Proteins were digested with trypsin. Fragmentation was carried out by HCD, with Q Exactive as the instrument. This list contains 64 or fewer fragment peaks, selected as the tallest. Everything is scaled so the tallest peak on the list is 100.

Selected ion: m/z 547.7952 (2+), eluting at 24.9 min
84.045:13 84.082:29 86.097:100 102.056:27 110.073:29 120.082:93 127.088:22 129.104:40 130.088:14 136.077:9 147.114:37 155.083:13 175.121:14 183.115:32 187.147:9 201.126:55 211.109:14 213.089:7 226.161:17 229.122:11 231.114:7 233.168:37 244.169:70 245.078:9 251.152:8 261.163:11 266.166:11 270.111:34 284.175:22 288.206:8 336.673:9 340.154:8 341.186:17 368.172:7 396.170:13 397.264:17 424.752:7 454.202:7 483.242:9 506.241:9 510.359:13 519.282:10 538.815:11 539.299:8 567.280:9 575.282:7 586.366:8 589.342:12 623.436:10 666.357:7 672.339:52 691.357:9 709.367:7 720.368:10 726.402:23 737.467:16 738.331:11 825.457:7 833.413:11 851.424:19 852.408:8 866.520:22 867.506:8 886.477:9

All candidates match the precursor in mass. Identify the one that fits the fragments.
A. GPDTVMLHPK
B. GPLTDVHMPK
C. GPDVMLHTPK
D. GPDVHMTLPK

Select D (GPDVHMTLPK). Matched b and y fragment ions: 7 for A, 6 for B, 8 for C and 10 for D.

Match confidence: confident
Identified fragments:
K-NH3 immonium: 84.082
L/I immonium: 86.097
H immonium: 110.073
a2: 127.088
y1-H2O: 129.104
y1-NH3: 130.088
y1: 147.114
b2: 155.083
y2: 244.169
b3: 270.111
internal HMTL: 483.242
b5: 506.241
y9++: 519.282
y5: 589.342
y6: 726.402
b7: 738.331
b8-H2O: 833.413
b8: 851.424